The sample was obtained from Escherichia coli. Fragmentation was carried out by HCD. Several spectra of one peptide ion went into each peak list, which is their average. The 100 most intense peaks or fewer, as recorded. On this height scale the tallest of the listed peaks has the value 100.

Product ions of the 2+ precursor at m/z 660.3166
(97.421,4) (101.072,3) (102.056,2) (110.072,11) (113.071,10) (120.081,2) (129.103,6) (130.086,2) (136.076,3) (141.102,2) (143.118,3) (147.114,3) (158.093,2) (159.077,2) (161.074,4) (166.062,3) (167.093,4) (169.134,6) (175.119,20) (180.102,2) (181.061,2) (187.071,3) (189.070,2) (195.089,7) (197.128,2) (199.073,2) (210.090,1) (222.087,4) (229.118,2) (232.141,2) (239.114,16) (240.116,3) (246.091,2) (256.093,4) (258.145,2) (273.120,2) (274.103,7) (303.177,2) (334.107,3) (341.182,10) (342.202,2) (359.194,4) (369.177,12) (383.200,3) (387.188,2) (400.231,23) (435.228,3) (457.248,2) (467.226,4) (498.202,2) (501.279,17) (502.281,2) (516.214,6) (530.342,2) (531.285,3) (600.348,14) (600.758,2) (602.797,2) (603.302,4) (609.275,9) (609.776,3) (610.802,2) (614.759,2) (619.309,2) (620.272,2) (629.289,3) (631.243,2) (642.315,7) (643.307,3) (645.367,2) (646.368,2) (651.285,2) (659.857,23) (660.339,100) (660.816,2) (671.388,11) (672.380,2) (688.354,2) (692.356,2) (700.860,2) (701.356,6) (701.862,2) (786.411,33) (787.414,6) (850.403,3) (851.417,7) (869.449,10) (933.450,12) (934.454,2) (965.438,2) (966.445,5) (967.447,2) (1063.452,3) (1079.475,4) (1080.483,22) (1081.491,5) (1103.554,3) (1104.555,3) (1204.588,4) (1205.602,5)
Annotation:
  175.119 y1
  303.177 y2
  400.231 y3
  501.279 y4
  600.348 y5
  671.388 y6
  786.411 y7
  933.450 y8
  467.226 y8²⁺
  1103.554 y10
  274.103 b3
  387.188 b4
  158.093 y1-NH3
  383.200 y3-NH3
  869.449 y8-CH4SO
  435.228 y8-CH4SO²⁺
  199.073 b2-H2O
  256.093 b3-H2O
  369.177 b4-H2O
  516.214 b5-H2O
  631.243 b6-H2O
  102.056 a1
  359.194 a4
  258.145 internal SGL
  334.107 internal M[+15.9949]N[+0.9840]A
  101.072 imm(Q)
  502.281 y4 M+1
  672.380 y6 M+1
  787.414 y7 M+1
  934.454 y8 M+1
  1104.555 y10 M+1
Candidates, best first:
  ESGLM[+15.9949]N[+0.9840]AVTPQR, 99%
Elemental formula: C53H90N16O21S; Cleavages seen: 10 of 11; Protein match: Sulfite reductase [NADPH] hemoprotein beta-component (cysI, P17846); Protein positions: 417-428; Taxon: Escherichia coli